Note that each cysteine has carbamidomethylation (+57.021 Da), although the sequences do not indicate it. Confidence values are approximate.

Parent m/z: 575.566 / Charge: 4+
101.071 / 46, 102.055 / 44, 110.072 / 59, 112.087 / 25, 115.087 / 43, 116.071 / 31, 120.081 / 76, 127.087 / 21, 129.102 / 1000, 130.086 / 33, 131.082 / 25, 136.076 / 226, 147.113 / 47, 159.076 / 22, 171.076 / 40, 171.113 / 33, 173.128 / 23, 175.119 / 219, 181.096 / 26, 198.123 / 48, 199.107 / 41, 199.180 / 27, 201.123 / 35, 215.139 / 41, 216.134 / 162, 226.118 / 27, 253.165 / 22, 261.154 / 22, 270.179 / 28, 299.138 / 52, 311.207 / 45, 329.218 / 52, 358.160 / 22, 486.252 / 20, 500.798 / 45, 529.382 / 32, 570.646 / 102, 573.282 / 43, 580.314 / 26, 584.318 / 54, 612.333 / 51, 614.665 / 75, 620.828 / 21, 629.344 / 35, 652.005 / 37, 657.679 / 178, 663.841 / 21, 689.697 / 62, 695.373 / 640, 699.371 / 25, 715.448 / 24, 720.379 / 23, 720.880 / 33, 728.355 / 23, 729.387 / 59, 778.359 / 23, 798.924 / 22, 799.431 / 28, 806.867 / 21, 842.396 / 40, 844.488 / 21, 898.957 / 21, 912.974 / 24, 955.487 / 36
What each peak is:
immonium Q: 101.071
immonium E: 102.055
immonium R-17: 112.087
y1: 175.119
b2-18: 198.123
b2-17: 199.107
b2: 216.134
b3-18: 311.207
b3: 329.218
internal IED: 358.160
internal KIED: 486.252
y8^2+: 500.798
y4: 529.382
b5: 573.282
y15^3+: 614.665
y10-17^2+: 620.828
y10^2+: 629.344
y16^3+: 657.679
y17^3+: 695.373
y6: 715.448
y12-18^2+: 720.379
y12-17^2+: 720.880
y12^2+: 729.387
y13-17^2+: 798.924
y13-17^2+ M+1: 799.431
y7: 844.488
y15-17^2+: 912.974
Potential peptides: {"SKIEDIRAEQEREGEKLIR": "99%"}
Modified residues: none; Elemental formula: C96H167N31O34; Monoisotopic mass: 2298.2292 Da; Explained intensity: 45%; Backbone bonds with an ion: 11 of 18; Organism: Homo sapiens

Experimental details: Organism of origin: Homo sapiens. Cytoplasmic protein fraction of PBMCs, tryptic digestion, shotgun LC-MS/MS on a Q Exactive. Sample details: material: peripheral blood mononuclear cells; treatment: inflammatory stimulation; extract: cytoplasmic protein fraction; method: Q Exactive, shotgun LC-MS/MS. Peptides were generated by digestion with trypsin. Fragmentation by HCD.